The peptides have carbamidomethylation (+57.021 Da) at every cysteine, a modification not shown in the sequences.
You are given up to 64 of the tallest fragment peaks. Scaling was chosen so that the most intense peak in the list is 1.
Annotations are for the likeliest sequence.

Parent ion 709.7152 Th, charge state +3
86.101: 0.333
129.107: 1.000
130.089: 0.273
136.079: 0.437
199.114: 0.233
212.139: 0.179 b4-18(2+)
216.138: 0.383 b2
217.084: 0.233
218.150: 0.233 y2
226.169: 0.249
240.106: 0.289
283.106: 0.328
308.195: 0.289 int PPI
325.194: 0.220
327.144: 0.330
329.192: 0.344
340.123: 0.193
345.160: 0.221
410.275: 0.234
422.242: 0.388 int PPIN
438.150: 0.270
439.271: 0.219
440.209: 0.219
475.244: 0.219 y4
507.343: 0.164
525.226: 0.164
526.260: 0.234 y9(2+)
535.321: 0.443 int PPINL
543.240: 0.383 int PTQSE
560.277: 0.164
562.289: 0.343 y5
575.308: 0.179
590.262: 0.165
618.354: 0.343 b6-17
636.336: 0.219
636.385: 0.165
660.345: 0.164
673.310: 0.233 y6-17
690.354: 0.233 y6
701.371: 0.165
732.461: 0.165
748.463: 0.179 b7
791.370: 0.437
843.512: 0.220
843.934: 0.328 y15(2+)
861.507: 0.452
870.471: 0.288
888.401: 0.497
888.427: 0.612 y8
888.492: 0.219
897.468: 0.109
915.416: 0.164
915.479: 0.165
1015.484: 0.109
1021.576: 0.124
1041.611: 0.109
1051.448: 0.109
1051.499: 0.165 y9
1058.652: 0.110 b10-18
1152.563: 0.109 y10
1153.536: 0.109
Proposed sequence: SKPKPPINLTYPTQSEQAK
Match confidence: confident, 99%
Could also be: none
PTMs: none
Chemical formula: C95H155N25O30
Precursor error: -6.3 ppm
Intensity explained: 34%
Bonds covered: 10 of 18
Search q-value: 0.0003
Precursor neutral mass: 2126.124 Da

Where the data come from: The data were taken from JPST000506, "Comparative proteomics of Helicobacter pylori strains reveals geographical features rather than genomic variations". Bacterial cell lysates digested with trypsin, with phosphopeptide analysis; LC-MS/MS on Q Exactive and TripleTOF 5600 instruments. Protease: trypsin.